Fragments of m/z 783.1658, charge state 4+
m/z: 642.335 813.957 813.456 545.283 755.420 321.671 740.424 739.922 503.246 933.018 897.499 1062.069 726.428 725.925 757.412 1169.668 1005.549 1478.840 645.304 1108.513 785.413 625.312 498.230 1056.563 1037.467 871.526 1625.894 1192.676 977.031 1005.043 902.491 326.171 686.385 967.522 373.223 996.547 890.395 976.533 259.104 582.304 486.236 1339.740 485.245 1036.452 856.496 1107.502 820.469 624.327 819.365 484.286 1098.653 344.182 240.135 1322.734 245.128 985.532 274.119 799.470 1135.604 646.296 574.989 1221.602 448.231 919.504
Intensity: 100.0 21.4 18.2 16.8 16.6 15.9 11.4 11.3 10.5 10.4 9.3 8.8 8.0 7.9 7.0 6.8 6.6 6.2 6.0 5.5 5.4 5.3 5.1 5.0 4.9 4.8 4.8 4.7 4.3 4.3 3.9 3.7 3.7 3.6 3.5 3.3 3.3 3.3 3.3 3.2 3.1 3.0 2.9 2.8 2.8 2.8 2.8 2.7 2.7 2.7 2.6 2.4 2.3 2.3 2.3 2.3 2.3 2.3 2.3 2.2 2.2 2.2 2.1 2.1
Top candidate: (cam)-GTKPFKPLEQLMGVFPAASGNFLPPSWR, probability 0.30
Measured neutral mass: 3128.634 Da
Peaks accounted for: 240.135 [internal-PAA] | 245.128 [internal-PF] | 259.104 [internal-SGN] | 274.119 [internal-SW] | 321.671 [y5++] | 373.223 [internal-KPF] | 448.231 [y3] | 498.230 [internal-PAASGN] | 545.283 [y4] | 624.327 [y5-H2O] | 625.312 [y5-NH3] | 642.335 [y5] | 755.420 [y6] | 813.456 [b7] | 902.491 [y7] | 976.533 [b18-H2O++] | 977.031 [b18-H2O++ 13C] | 985.532 [b18++]

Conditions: The biological material was derived from Homo sapiens. Sample details: strain: HEK293T; material: cells; treatment: paclitaxel (mitotic arrest); time: mitosis; medium: DMEM with 10% fetal bovine serum; extract: anti-FLAG immunoprecipitation, in-gel digest. Peptides were generated by digestion with trypsin. Fragmentation was carried out by HCD, with Q Exactive HF as the instrument.